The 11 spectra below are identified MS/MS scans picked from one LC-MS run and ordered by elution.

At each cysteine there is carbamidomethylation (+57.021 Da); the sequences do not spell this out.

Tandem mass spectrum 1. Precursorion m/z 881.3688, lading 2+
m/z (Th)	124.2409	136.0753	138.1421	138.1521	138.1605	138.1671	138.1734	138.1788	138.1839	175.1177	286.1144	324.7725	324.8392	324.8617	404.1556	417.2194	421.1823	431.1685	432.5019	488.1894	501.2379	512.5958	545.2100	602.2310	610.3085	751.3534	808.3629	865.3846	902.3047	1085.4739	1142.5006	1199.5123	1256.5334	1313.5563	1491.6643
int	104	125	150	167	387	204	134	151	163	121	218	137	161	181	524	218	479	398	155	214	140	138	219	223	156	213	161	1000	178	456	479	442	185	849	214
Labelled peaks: 175.12 -> y1, 417.22 -> y4, 751.35 -> y8, 808.36 -> y9, 865.38 -> y10, 1085.47 -> y12, 1142.50 -> y13, 1199.51 -> y14, 1256.53 -> y15, 1313.56 -> y16, 286.11 -> b5, 431.17 -> b6-18, 488.19 -> b7-18, 545.21 -> b8-18, 602.23 -> b9-18, 136.08 -> Imm-Y
Peptide call: GGGGGYGGGGGYGGGGGYGGQR - 0.99
Modifications: none | Elemental formula: C72H100N26O27 | Backbone bonds with an ion: 11 of 21

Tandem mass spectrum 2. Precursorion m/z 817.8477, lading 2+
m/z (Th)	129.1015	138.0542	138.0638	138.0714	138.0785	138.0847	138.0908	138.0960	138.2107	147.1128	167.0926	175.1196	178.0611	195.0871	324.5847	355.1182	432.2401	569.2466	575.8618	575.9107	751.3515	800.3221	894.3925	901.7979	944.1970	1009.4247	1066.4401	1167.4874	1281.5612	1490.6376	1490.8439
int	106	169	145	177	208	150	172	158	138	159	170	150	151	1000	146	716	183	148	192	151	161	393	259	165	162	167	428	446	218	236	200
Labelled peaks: 175.12 -> y1, 894.39 -> y8, 1009.42 -> y9, 1066.44 -> y10, 1167.49 -> y11, 195.09 -> b2, 355.12 -> b3, 569.25 -> b5, 167.09 -> a2
Peptide call: GHCITGDCAGALSCR - 0.99
Modifications: only the fixed ones | Elemental formula: C62H103N23O23S3 | Backbone bonds with an ion: 7 of 14

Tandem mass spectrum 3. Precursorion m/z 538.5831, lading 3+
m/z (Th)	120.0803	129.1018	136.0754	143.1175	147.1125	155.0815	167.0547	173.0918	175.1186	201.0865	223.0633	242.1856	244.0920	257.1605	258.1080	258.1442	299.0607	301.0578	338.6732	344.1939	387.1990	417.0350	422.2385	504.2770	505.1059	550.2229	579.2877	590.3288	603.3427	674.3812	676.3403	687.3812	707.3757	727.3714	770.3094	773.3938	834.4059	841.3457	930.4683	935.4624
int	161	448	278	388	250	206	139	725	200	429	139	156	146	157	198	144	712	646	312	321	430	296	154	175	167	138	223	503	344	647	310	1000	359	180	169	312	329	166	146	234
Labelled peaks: 175.12 -> y1, 579.29 -> y5, 676.34 -> y6, 338.67 -> y6^2, 773.39 -> y7, 387.20 -> y7^2, 550.22 -> b5, 770.31 -> b7, 841.35 -> b8, 136.08 -> Imm-Y
Peptide call: HEPDAYGAPPPSYGR - 0.90
Modifications: none | Elemental formula: C72H100N20O23 | Backbone bonds with an ion: 6 of 14

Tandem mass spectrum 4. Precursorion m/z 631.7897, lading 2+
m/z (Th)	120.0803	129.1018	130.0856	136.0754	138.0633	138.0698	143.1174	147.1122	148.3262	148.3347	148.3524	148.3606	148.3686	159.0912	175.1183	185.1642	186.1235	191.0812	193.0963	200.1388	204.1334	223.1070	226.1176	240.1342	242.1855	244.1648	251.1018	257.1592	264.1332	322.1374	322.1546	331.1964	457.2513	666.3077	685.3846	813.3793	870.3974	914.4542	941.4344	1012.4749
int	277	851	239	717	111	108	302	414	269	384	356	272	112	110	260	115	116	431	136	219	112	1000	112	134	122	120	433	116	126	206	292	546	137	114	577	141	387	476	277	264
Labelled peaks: 147.11 -> y1, 331.20 -> y3, 666.31 -> y6, 813.38 -> y7, 870.40 -> y8, 941.43 -> y9, 1012.47 -> y10, 251.10 -> b2, 322.14 -> b3, 129.10 -> y1-18, 130.09 -> y1-17, 223.11 -> a2, 120.08 -> Imm-F, 136.08 -> Imm-Y
Peptide call: SYAAGFGYDPSK - 0.99
Modifications: none | Elemental formula: C58H79N13O19 | Backbone bonds with an ion: 7 of 11

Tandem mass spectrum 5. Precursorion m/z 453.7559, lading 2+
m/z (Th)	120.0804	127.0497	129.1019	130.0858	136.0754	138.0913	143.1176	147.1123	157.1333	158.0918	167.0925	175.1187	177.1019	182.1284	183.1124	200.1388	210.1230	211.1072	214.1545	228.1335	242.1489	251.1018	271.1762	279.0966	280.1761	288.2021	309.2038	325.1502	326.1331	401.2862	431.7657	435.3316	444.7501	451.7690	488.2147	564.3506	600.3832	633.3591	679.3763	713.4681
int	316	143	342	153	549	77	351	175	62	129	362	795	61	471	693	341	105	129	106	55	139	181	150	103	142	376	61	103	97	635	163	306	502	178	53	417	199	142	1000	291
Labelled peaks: 175.12 -> y1, 288.20 -> y2, 401.29 -> y3, 564.35 -> y4, 679.38 -> y5, 228.13 -> b2, 158.09 -> y1-17, 271.18 -> y2-17, 210.12 -> b2-18, 211.11 -> b2-17, 325.15 -> b3-18, 326.13 -> b3-17, 488.21 -> b4-18, 200.14 -> a2, 444.75 -> parent-18^2, 251.10 -> int. DY-28, 279.10 -> int. DY, 136.08 -> Imm-Y
Peptide call: QVDYLIR - 0.99
Modifications: none | Elemental formula: C41H67N11O12 | Backbone bonds with an ion: 5 of 6

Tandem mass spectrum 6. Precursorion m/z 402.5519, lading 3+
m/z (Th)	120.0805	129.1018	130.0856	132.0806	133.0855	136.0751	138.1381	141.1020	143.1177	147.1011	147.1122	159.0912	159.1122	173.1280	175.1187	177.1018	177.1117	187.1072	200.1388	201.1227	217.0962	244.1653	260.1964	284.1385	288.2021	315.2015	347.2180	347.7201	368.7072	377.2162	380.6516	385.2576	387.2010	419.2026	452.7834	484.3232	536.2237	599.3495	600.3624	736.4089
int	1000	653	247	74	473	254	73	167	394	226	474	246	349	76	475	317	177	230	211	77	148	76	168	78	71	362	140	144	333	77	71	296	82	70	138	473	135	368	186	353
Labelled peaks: 175.12 -> y1, 288.20 -> y2, 385.26 -> y3, 484.32 -> y4, 599.35 -> y5, 736.41 -> y6, 368.71 -> y6^2, 187.11 -> b2, 159.11 -> a2, 536.22 -> int. PWHD, 159.09 -> Imm-W
Peptide call: VSPWHDVPLR - 0.99
Modifications: none | Elemental formula: C56H84N16O14 | Backbone bonds with an ion: 7 of 9

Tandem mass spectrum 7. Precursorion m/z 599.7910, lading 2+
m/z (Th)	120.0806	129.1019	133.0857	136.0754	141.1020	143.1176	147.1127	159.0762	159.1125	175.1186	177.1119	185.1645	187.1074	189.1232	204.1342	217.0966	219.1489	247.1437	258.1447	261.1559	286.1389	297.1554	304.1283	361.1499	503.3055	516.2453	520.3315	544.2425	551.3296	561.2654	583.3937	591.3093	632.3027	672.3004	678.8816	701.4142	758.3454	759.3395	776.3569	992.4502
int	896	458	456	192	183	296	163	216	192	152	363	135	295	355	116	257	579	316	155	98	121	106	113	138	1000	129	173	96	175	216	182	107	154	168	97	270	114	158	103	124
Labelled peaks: 189.12 -> y2, 247.14 -> b2, 561.27 -> b5, 632.30 -> b6, 776.36 -> b8, 258.14 -> y3-18, 544.24 -> b5-17, 672.30 -> b7-17, 758.35 -> b8-18, 992.45 -> b10-18, 219.15 -> a2, 120.08 -> Imm-F
Peptide call: FVENAAGSFSVA - 0.90
Modifications: none | Elemental formula: C54H79N13O18 | Backbone bonds with an ion: 5 of 11

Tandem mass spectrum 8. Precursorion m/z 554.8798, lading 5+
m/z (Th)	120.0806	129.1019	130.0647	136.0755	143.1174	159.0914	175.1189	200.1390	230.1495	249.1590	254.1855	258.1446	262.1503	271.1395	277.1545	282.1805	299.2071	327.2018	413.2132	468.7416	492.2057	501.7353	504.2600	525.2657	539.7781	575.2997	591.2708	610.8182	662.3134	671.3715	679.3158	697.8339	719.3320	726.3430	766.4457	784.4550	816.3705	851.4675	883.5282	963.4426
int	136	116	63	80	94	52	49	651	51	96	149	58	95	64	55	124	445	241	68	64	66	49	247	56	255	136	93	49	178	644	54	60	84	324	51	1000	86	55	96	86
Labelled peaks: 413.21 -> y3, 679.32 -> y5, 816.37 -> y6, 963.44 -> y7, 662.31 -> y11^2, 697.83 -> y12^2, 726.34 -> y13^2, 468.74 -> b8^2, 504.26 -> b9^2, 539.78 -> b10^2, 575.30 -> b11^2, 610.82 -> b12^2, 129.10 -> y1-18, 258.14 -> y2-18, 120.08 -> Imm-F
Peptide call: HKIEEEVAAAAAVGAGGFVFHEHHEK - 0.90
Modifications: none | Elemental formula: C124H184N36O37 | Backbone bonds with an ion: 12 of 25

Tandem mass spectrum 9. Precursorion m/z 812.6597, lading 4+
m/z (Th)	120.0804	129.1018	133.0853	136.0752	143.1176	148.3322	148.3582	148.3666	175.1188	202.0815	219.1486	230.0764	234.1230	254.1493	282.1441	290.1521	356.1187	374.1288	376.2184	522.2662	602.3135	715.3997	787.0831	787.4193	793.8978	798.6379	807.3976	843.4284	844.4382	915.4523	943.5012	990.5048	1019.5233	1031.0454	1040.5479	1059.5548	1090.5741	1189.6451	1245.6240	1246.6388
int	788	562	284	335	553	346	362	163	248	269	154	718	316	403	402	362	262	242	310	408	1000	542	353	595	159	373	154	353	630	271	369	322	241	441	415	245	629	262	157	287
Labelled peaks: 376.22 -> y4, 602.31 -> y6, 715.40 -> y7, 844.44 -> y8, 943.50 -> y9, 1090.57 -> y10, 1189.65 -> y11, 1059.55 -> y20^2, 1245.62 -> y24^2, 230.08 -> b2, 374.13 -> b4, 129.10 -> y1-18, 356.12 -> b4-18, 202.08 -> a2, 120.08 -> Imm-F
Peptide call: NDGSVATIGISDHAQGHLGEVVFVELPEAGTK - 0.90
Modifications: none | Elemental formula: C141H223N39O49 | Backbone bonds with an ion: 11 of 31

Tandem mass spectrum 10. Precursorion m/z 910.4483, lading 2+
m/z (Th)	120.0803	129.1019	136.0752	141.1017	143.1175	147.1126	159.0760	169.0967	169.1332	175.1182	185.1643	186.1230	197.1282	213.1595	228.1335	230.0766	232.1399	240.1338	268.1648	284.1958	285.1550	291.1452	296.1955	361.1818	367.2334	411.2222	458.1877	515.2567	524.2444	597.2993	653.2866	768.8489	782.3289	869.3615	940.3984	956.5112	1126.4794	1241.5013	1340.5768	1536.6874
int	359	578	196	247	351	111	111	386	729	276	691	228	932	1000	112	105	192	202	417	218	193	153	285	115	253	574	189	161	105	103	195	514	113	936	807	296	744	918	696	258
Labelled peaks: 175.12 -> y1, 232.14 -> y2, 361.18 -> y3, 524.24 -> y4, 653.29 -> y5, 782.33 -> y6, 869.36 -> y7, 940.40 -> y8, 1126.48 -> y9, 1241.50 -> y10, 1340.58 -> y11, 1536.69 -> y13, 768.85 -> y13^2, 213.16 -> b2, 284.20 -> b3, 185.16 -> a2, 141.10 -> int. AP-28, 159.08 -> int. AS, 169.10 -> int. AP, 169.13 -> int. PV-28, 197.13 -> int. PV, 268.16 -> int. VAP, 296.20 -> int. PVV, 367.23 -> int. VAPV, 411.22 -> int. PVVD, 597.30 -> int. PVVDW, 136.08 -> Imm-Y
Peptide call: LVAPVVDWASEEYEGR - 0.99
Modifications: none | Elemental formula: C82H122N20O27 | Backbone bonds with an ion: 13 of 15

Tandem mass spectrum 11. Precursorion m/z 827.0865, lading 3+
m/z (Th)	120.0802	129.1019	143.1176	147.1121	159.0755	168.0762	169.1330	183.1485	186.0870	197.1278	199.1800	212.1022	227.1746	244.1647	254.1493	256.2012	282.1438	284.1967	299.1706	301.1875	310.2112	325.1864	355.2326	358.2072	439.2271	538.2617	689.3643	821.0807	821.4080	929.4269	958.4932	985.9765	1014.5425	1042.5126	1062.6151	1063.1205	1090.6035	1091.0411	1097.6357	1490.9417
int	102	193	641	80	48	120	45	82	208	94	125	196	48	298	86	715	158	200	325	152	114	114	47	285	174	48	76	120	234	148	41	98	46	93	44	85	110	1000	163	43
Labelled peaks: 538.26 -> y4, 929.43 -> y15^2, 985.98 -> y16^2, 1042.51 -> y17^2, 1091.04 -> y18^2, 186.09 -> b2, 299.17 -> b3, 168.08 -> b2-18, 282.14 -> b3-17, 821.08 -> parent-18^3, 120.08 -> Imm-F, 821.41 -> parent-18^3 13C
Peptide call: QGIPLITDRFDSLEQLDEFSR - 0.90
Modifications: none | Elemental formula: C109H171N29O37 | Backbone bonds with an ion: 6 of 20

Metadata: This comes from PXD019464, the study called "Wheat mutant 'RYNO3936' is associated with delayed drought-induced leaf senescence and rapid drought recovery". Sampled organism(s): Triticum aestivum. Wheat mutant RYNO3936 and its wild-type parent Tugela DN were subjected to water deficit stress and re-watering. Leaf proteomes were compared over time (day 0, 7, 14, 21) by iTRAQ LC-MS. Leaf TCA/acetone protein extraction, reduction, MMTS alkylation, trypsin digestion, C18 stage-tip cleanup, iTRAQ labelling, LC-MS/MS on Orbitrap Fusion. Sample conditions: material: leaf. Proteolysis was carried out with trypsin. Acquisition was done on Orbitrap Fusion.